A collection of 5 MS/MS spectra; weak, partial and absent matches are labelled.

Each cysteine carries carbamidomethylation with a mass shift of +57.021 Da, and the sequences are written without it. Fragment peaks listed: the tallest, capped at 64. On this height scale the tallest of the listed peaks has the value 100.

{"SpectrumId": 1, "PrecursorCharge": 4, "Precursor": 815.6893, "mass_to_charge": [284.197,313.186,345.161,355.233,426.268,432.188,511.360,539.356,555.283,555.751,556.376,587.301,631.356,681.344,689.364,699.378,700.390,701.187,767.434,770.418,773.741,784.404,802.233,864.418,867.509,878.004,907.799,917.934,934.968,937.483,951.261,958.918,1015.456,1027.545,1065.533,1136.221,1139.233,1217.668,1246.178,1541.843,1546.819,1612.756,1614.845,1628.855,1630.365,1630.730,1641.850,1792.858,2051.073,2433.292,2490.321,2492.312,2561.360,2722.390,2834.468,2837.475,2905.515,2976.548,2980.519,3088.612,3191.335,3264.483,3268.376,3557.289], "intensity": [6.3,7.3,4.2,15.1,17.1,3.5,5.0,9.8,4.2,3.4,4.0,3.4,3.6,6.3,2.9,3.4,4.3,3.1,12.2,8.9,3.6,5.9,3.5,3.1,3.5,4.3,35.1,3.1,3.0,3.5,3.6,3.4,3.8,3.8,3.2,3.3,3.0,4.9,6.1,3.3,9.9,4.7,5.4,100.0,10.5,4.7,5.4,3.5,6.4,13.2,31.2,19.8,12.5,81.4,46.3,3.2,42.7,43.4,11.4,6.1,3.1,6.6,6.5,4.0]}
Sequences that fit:
#1 GLIAAICAGPTALLAHEVGFGCK[hydroxyisobutyryl]VTTHPLAK (tentative)
Labelled peaks: 284.20 -> b3, 345.16 -> int AIC, 355.23 -> b4, 426.27 -> b5, 432.19 -> int GCK[hydroxyisobutyryl], 511.36 -> a6, 539.36 -> b6, 699.38 -> b7, 767.43 -> y7, 770.42 -> b8, 907.80 -> y25+++, 1630.37 -> prec++, 1641.85 -> b17-H2O, 2051.07 -> y18, 2433.29 -> y22, 2490.32 -> y23, 2561.36 -> y24, 2834.47 -> y26, 2905.52 -> y27, 2976.55 -> y28

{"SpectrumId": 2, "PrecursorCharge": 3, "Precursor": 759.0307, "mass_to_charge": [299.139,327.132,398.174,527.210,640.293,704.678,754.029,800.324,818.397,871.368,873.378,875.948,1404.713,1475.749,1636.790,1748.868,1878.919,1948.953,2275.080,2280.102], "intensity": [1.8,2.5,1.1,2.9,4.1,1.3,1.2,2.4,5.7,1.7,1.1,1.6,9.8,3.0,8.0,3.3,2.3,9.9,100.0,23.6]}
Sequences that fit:
#1 YYAELCAPPGNSDPEHLK[hydroxyisobutyryl]K (doubtful)
Labelled peaks: 299.14 -> a2, 327.13 -> b2, 398.17 -> b3, 527.21 -> b4, 640.29 -> b5, 704.68 -> y18+++, 800.32 -> b6, 818.40 -> y14++, 871.37 -> b7, 1404.71 -> y12, 1475.75 -> y13, 1748.87 -> y15, 1948.95 -> y17, 2275.08 -> prec

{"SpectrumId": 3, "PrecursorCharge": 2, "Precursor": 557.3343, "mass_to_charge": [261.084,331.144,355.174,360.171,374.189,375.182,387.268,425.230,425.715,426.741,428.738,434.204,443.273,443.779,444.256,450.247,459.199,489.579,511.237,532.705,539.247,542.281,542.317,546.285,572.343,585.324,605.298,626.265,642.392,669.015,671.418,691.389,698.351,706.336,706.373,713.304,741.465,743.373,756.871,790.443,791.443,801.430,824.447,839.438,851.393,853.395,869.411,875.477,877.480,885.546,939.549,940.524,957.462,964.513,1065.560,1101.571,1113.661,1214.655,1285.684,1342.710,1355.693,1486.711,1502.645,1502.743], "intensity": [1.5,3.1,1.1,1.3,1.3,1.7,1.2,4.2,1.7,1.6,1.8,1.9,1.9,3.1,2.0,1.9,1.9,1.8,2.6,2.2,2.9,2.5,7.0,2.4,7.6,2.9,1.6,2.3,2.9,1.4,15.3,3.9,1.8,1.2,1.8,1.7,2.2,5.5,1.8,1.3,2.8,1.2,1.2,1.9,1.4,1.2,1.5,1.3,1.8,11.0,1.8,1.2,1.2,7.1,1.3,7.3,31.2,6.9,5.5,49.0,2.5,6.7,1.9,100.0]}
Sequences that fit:
#1 VEK[hydroxyisobutyryl]VGQVIR (tentative)
Labelled peaks: 387.27 -> y3, 425.23 -> b3-H2O, 443.27 -> y7++, 542.32 -> b4, 572.34 -> y5, 671.42 -> y6, 885.55 -> y7, 939.55 -> b8, 1113.66 -> prec

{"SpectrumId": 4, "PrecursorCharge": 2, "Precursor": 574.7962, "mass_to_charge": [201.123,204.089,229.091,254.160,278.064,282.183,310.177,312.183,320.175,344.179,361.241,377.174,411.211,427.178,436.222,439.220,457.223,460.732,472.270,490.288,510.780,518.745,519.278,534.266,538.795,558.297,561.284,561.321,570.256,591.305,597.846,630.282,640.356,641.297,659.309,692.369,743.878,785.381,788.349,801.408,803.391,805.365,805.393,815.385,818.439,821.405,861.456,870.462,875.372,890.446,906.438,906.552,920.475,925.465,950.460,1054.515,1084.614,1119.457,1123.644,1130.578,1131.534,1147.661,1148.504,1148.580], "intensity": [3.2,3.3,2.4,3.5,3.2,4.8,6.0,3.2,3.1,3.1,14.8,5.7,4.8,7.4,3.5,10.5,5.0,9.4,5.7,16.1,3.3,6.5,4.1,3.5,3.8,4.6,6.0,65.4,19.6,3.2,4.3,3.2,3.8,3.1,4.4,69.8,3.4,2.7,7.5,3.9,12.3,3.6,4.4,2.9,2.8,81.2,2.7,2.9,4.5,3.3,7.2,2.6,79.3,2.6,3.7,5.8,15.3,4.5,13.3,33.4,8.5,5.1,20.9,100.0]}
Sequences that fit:
#1 EVVEMAEK[hydroxyisobutyryl]K (leaning)
#2 EVVEMAEKK[hydroxyisobutyryl] (doubtful)
The peaks do not settle the modification site.
Labelled peaks (best match): 201.12 -> a2, 310.18 -> b3-H2O, 344.18 -> int EK[hydroxyisobutyryl], 361.24 -> y2, 411.21 -> y6++, 439.22 -> b4-H2O, 457.22 -> b4, 472.27 -> y3-H2O, 490.29 -> y3, 561.32 -> y4, 570.26 -> b5-H2O, 641.30 -> b6-H2O, 659.31 -> b6, 692.37 -> y5, 788.35 -> b7, 803.39 -> y6-H2O, 821.41 -> y6, 920.48 -> y7, 1148.58 -> prec

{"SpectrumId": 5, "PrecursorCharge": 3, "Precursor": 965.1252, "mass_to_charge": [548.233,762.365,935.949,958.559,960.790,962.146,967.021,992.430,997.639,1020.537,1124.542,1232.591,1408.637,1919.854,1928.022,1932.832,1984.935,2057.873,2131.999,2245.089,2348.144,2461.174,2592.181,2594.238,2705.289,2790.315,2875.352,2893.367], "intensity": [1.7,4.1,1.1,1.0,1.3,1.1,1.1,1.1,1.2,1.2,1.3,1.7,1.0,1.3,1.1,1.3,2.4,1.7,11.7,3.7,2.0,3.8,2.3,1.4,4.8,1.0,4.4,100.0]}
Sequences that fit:
#1 STLMDTLFNTK[hydroxyisobutyryl]FESDPATHNEPGVR (doubtful)
Labelled peaks: 548.23 -> b5, 762.37 -> b7, 935.95 -> y16++, 1124.54 -> b10, 1408.64 -> y13, 1984.94 -> b17, 2132.00 -> y18, 2245.09 -> y19, 2461.17 -> y21, 2592.18 -> y22, 2705.29 -> y23, 2893.37 -> prec

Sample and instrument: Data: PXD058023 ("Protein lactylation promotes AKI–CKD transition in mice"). Sample origin: Mus musculus. The proteins were cleaved with trypsin. Mass spectrometer used: timsTOF Pro. These are deconvoluted peaks, so an ion of higher charge, the precursor included, can appear at its 1+ m/z.